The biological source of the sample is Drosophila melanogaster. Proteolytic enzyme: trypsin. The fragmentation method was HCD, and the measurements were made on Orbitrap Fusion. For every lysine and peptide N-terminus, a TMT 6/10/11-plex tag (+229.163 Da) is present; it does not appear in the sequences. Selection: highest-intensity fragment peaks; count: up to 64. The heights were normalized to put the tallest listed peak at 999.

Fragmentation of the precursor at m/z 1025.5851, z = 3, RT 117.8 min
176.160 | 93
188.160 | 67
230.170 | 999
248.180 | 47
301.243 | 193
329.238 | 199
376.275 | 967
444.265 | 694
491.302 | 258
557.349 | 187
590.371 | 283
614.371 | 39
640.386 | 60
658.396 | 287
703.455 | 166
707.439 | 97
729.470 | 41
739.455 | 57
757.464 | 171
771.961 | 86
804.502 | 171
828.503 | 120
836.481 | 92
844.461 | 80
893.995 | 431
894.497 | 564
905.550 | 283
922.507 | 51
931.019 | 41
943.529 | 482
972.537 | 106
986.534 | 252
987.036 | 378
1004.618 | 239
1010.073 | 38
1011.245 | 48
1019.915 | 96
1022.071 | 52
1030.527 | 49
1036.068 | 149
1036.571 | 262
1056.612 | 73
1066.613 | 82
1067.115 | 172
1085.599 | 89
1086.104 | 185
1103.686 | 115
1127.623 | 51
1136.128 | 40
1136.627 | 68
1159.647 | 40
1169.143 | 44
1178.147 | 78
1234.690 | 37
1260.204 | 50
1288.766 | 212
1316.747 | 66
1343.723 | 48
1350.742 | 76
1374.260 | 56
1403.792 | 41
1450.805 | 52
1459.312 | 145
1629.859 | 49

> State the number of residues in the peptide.
Number of residues: 22.

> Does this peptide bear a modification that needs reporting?
No, none to report.

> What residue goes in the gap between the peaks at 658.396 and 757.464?
With a residue mass of 99.068, valine (V) matches the gap of 99.068.

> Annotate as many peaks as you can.
whole tag: 230.17
y1: 376.28
b2: 444.27
b12^2+i: 894.50
b7: 943.53
b12^2: 894.00
b14^2+i: 987.04
b4: 658.40
y3: 590.37
y6: 905.55
b15^2+i: 1036.57
y2: 491.30
b14^2: 986.53
y7: 1004.62
y10: 1288.77
b1: 329.24
a1: 301.24
b3: 557.35
b16^2+i: 1086.10
y15^2+i: 1067.12
b5: 757.46
y5: 804.50
y4: 703.46
b15^2: 1036.07
b6: 828.50
y8: 1103.69
b9^2: 707.44
parent-NH3^3: 1019.92
b11^2: 836.48
b16^2: 1085.60
b10^2: 771.96
y15^2: 1066.61
b18-NH3^2: 1178.15
b8: 1056.61
b17^2+i: 1136.63
b4-H2O: 640.39
b5-H2O: 739.46
b17-NH3^2: 1127.62
b13^2: 922.51
a5: 729.47
y11: 1403.79
b17^2: 1136.13
y17^2: 1159.65
y14^2: 1010.07

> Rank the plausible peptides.
VDLTVADIKEEDGQVVTTIVDK (prob. 0.99)

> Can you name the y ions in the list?
y1, y2, y3, y4, y5, y6, y7, y8, y10, y11, y14, y15 and y17.